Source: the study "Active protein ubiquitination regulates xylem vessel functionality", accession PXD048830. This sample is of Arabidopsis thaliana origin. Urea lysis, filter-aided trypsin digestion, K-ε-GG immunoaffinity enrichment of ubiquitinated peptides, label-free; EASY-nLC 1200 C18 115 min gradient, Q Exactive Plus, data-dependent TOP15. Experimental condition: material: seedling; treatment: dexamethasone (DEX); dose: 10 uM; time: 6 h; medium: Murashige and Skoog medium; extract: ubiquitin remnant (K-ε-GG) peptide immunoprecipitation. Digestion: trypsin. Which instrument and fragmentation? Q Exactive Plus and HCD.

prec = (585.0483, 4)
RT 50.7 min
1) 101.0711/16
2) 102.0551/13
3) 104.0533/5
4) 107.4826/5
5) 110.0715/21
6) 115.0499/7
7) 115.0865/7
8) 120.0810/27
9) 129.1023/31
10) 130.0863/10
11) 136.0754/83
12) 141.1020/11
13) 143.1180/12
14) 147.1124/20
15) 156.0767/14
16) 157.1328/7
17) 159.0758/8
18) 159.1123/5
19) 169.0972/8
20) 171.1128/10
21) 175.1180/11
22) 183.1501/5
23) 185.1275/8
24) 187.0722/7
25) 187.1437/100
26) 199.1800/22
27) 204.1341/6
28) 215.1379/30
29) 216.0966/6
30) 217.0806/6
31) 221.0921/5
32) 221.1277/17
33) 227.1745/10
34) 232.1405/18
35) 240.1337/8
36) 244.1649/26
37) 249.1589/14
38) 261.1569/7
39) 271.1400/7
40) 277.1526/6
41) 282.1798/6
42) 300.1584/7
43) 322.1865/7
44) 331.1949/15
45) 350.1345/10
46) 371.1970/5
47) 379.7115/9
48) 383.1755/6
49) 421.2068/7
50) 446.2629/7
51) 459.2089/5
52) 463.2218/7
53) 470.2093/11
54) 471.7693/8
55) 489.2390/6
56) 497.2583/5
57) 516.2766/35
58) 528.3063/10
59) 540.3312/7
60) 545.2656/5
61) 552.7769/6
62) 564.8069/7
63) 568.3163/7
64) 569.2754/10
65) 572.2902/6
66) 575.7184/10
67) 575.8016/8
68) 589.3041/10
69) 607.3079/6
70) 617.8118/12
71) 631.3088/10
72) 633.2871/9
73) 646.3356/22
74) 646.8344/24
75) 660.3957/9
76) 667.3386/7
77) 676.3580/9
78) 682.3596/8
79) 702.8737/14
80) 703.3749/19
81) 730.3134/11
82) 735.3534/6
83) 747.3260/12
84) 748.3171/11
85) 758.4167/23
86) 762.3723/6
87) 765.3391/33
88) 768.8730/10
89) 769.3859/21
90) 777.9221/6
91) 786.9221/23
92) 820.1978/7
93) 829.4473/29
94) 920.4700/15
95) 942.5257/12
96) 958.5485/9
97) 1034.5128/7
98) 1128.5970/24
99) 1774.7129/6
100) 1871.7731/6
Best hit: EKYETNPALYGELAK[+114.0429]GQSPK
P(correct): 99%
Mods: a diglycine remnant of ubiquitin on K15; Calculated monoisotopic mass: 2336.1648 Da; Error: -0.3 ppm; Matched intensity: 47%; Bonds covered: 12 of 19; Neutral mass: 2336.164 Da; Residues whose order the peaks leave open: E1-Y3, E4-N6, P7-A8, G11-E12, G16-Q17
Ion assignments:
  147.1124 y1
  244.1649 y2
  331.1949 y3
  516.2766 y5
  758.4167 y6
  379.7115 y6^2
  829.4473 y7
  277.1526 y7^3
  942.5257 y8
  471.7693 y8^2
  1128.5970 y10
  564.8069 y10^2
  646.3356 y11^2
  702.8737 y12^2
  786.9221 y14^2
  421.2068 b3
  765.3391 b6
  383.1755 b6^2
  129.1023 y1-H2O
  130.0863 y1-NH3
  221.1277 y4-H2O^2
  371.1970 y6-NH3^2
  777.9221 y14-H2O^2
  240.1337 b2-H2O
  633.2871 b5-H2O
  747.3260 b6-H2O
  748.3171 b6-NH3
  102.0551 a1
  282.1798 internal PAL
  350.1345 internal YGE
  631.3088 internal PALYGE
  101.0711 imm(Q)
  136.0754 imm(Y)
  646.8344 y11^2 isotope
  703.3749 y12^2 isotope